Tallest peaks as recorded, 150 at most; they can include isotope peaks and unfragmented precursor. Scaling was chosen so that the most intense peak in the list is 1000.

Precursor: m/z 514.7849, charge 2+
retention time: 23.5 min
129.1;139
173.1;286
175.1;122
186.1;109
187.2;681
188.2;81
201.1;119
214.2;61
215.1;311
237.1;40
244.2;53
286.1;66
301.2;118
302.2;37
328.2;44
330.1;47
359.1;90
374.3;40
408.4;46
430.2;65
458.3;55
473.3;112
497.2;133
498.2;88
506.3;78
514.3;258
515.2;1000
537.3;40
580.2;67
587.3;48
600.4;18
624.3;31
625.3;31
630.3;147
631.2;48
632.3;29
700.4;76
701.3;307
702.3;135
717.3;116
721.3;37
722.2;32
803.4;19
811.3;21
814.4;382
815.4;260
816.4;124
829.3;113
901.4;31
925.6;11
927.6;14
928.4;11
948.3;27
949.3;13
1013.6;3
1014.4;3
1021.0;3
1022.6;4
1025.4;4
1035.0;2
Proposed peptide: TLLAAEEGPK, probability 0.99
Explained intensity: 43%
Cleavages seen: 7 of 9
Residues the ladder does not order: A5-E6, P9-K10
Peak annotations:
- 129.1: y1-H2O
- 187.2: a2
- 215.1: b2
- 244.2: y2
- 301.2: y3
- 328.2: b3
- 430.2: y4
- 630.3: y6
- 631.2: y6 iso1
- 700.4: a7
- 701.3: y7
- 702.3: y7 iso1
- 814.4: y8
- 815.4: y8 iso1
- 927.6: y9
- 928.4: y9 iso1

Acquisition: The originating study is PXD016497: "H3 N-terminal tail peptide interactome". Sample: Xenopus laevis. Sample details: material: egg extract; extract: biotinylated H3.3 N-terminal tail peptide pull-down, streptavidin beads. The peptides come from proteins digested with trypsin. Recorded with HCD fragmentation (instrument: Orbitrap Fusion). MS2 resolution: low (0.5 m/z tolerance).